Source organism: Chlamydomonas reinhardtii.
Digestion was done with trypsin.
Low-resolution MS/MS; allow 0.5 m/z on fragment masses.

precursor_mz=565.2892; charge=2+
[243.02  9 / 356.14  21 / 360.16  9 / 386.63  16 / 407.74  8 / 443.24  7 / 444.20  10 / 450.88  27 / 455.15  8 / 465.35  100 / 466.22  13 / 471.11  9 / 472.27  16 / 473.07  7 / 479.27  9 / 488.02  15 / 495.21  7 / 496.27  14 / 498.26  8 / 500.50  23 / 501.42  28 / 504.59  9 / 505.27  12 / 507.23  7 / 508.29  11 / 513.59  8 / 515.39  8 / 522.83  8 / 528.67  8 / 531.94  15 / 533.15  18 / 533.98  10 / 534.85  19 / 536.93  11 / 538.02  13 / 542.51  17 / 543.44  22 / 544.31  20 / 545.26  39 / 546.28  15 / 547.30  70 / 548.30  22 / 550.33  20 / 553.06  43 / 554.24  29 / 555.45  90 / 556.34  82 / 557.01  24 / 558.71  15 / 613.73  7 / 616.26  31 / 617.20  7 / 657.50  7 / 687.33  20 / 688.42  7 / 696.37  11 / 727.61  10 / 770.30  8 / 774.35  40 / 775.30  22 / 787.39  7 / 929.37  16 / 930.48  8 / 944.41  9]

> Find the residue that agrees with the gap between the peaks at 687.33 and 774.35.
Between the peaks lies a gap of 87.02, matching serine (S), for which the residue mass is 87.03.

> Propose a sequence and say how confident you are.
{"NAGLSAAGGAGAGR": "99%"}

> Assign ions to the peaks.
y4 = 360.16, y7 +GGA = 545.26, y8 +A = 616.26, y9 +A = 687.33, y10 +S = 774.35, y11++ +L = 444.20, y12 +G = 944.41, y13++ +A = 508.29, b3 +NAG = 243.02, b4 +L = 356.14, b5 +S = 443.24, b10 = 770.30, b6-H2O = 496.27, y7 isotope = 546.28, y8 isotope = 617.20, y9 isotope = 688.42, y10 isotope = 775.30

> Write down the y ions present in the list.
y4, y7, y8, y9, y10, y11, y12 and y13.

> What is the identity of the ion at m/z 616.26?
The signal at m/z 616.26 corresponds to y8, namely the last 8 residues (AGGAGAGR), charge 1+.

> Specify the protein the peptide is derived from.
SPX domain-containing protein (CHLRE_09g402775v5, A0A2K3DF66), residues 582 to 595.

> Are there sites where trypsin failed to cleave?
No site was missed.